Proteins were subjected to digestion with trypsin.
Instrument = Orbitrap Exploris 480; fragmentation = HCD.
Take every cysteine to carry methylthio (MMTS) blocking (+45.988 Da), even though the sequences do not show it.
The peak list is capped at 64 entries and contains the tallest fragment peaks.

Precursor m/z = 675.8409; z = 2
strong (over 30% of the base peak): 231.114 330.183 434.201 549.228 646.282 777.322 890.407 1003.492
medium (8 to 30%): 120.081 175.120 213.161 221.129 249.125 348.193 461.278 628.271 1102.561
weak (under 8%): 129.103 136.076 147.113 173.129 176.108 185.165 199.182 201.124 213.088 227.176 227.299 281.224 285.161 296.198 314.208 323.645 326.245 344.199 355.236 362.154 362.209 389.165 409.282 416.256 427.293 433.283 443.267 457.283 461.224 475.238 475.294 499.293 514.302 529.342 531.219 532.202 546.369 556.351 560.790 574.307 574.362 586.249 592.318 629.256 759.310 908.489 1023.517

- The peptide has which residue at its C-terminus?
  Arginine [R].

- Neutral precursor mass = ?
  Neutral mass: 1349.667 Da; formula: (m/z − 1.00728) × 2.

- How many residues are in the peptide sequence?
  The peptide has 12 residues.

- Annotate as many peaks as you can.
  175.120 (y1), 434.201 (y4), 549.228 (y5), 646.282 (y6), 323.645 (y6++), 777.322 (y7), 389.165 (y7++), 890.407 (y8), 1003.492 (y9), 1102.561 (y10), 249.125 (b2), 348.193 (b3), 461.278 (b4), 574.362 (b5), 531.219 (y5-H2O), 532.202 (y5-NH3), 628.271 (y6-H2O), 629.256 (y6-NH3), 759.310 (y7-H2O), 231.114 (b2-H2O), 330.183 (b3-H2O), 443.267 (b4-H2O), 556.351 (b5-H2O), 221.129 (a2), 433.283 (a4), 546.369 (a5), 173.129 (int(TV-CO)), 185.165 (int(VL-CO)), 199.182 (int(LL-CO)), 201.124 (int(TV)), 213.088 (int(PN(deam))), 213.161 (int(VL)), 227.176 (int(LL)), 296.198 (int(TVL-H2O)), 314.208 (int(TVL)), 326.245 (int(VLL)), 427.293 (int(TVLL)), 457.283 (int(VLLM)), 120.081 (Imm-F)

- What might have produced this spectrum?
  1) FTVLLMPN(deam)GSDR: very high

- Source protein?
  ERBB-3 BINDING PROTEIN 1 (EBP1, Q96327), residues 318 to 329.

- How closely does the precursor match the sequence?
  theoretical_mz=675.8397; error=+1.7 ppm.

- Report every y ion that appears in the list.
  y1, y4, y5, y6, y7, y8, y9 and y10.

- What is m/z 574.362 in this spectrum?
  The peak at m/z 574.362 is the ion b5, which here means the first 5 residues (FTVLL), charge 1+.